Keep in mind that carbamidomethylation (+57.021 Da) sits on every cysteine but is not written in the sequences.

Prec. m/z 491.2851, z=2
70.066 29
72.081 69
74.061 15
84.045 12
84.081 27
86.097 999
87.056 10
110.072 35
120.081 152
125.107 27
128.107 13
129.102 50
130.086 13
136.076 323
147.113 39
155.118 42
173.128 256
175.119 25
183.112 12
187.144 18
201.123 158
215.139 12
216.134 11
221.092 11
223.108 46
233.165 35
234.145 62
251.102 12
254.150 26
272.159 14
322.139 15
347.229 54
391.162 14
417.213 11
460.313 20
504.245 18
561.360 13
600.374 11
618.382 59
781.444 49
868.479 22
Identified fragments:
147.113  y1
234.145  y2
347.229  y3
460.313  y4
561.360  y5
618.382  y6
781.444  y7
868.479  y8
201.123  b2
129.102  y1-H2O
130.086  y1-NH3
216.134  y2-H2O
600.374  y6-H2O
183.112  b2-H2O
504.245  b5-H2O
173.128  a2
187.144  internal TI-CO
215.139  internal TI
221.092  internal YG
223.108  internal SY-CO
251.102  internal SY
254.150  internal GTI-H2O
272.159  internal GTI
322.139  internal YGT
74.061  immonium T
84.081  immonium K-NH3
86.097  immonium L/I
136.076  immonium Y
Top hit: LSYGTILSK
Posterior probability: 99%
Mods: none
Elemental formula: C45H76N10O14
Calculated monoisotopic mass: 980.5542 Da
Mass error: +1.4 ppm
Backbone bonds with an ion: 8 of 8
Species: Aliivibrio salmonicida
Neutral mass: 980.556 Da
Stretches of unproven order: none

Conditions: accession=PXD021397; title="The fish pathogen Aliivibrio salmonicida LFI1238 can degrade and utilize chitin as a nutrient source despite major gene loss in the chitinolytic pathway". The sample was sourced from Aliivibrio salmonicida LFI1238. Experimental condition: strain: LFI1238; medium: minimal medium with 1% beta-chitin as sole carbon source; time: mid-exponential phase. The peptides result from digestion with trypsin. Note that the data were acquired on Q Exactive with HCD fragmentation.